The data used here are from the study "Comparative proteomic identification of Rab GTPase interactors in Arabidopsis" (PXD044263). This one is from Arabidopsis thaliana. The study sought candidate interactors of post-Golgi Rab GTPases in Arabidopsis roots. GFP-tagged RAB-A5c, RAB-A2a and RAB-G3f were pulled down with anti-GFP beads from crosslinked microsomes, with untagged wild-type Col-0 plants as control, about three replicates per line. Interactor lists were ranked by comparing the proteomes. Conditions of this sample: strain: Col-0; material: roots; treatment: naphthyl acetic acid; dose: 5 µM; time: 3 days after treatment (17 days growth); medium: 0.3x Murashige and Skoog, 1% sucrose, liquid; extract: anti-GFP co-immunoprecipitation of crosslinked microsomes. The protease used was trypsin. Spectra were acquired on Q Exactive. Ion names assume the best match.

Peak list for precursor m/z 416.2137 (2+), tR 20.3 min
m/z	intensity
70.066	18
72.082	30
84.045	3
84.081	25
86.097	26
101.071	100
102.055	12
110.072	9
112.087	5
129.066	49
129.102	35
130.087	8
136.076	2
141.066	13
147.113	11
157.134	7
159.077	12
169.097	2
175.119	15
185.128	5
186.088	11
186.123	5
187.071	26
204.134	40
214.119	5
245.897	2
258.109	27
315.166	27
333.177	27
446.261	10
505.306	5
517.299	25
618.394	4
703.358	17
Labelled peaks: 147.113 [y1+ +K], 204.134 [y2+ +G], 333.177 [y3+ +E], 446.261 [y4+ +I], 517.299 [y5+ +A], 703.358 [y7+ +GE], 129.066 [b2+ +GA], 186.088 [b3+ +G], 129.102 [y1-H2O+], 130.087 [y1-NH3+], 186.123 [y2-H2O+], 315.166 [y3-H2O+], 101.071 [a2+], 157.134 [internal AI-CO], 159.077 [internal GE-CO], 185.128 [internal AI], 187.071 [internal GE], 258.109 [internal AGE], 84.045 [imm(E-H2O)], 84.081 [imm(K-NH3)], 86.097 [imm(L/I)], 102.055 [imm(E)]
Peptide: GAGEAIEGK
Conf.: 99%
Other contenders: none found
Modified residues: none
Precursor error: -0.7 ppm
Matched intensity: 82%
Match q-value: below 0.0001
Measured neutral mass: 830.413 Da
Residues whose order the peaks leave open: G1-A2